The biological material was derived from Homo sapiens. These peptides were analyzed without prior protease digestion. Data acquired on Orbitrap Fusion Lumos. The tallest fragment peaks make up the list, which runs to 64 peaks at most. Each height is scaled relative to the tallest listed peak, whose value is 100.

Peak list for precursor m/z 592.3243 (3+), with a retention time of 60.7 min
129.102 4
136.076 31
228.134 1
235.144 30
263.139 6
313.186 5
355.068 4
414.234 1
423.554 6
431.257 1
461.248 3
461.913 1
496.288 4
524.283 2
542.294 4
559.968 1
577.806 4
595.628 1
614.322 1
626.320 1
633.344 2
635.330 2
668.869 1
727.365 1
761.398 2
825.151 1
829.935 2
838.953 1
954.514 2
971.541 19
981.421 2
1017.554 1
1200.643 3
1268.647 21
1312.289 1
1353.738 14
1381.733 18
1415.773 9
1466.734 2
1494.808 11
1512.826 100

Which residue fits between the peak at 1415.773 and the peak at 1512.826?
A gap of 97.053 fits proline (P), residue mass 97.053.

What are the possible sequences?
VYPSKTQPLQHHNLL (prob. 99%)

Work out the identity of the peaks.
| m/z | ion |
|---|---|
| 496.29 | y4+ |
| 633.34 | y5+ |
| 761.40 | y6+ |
| 971.54 | y8+ |
| 1200.64 | y10+ |
| 1415.77 | y12+ |
| 1512.83 | y13+ |
| 263.14 | b2+ |
| 954.51 | y8-NH3+ |
| 1494.81 | y13-H2O+ |
| 829.94 | y14-NH3++ |
| 235.14 | a2+ |
| 228.13 | internal NL |
| 313.19 | internal PSK |
| 414.23 | internal PSKT |
| 542.29 | internal PSKTQ |
| 727.37 | internal PLQHHN |
| 136.08 | immonium Y |

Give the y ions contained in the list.
y4, y5, y6, y8, y10, y12 and y13.

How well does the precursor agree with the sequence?
Computed m/z 592.3248, giving -0.9 ppm error.

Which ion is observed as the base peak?
m/z 1512.826, ion y13+, the last 13 residues (PSKTQPLQHHNLL), charge 1+.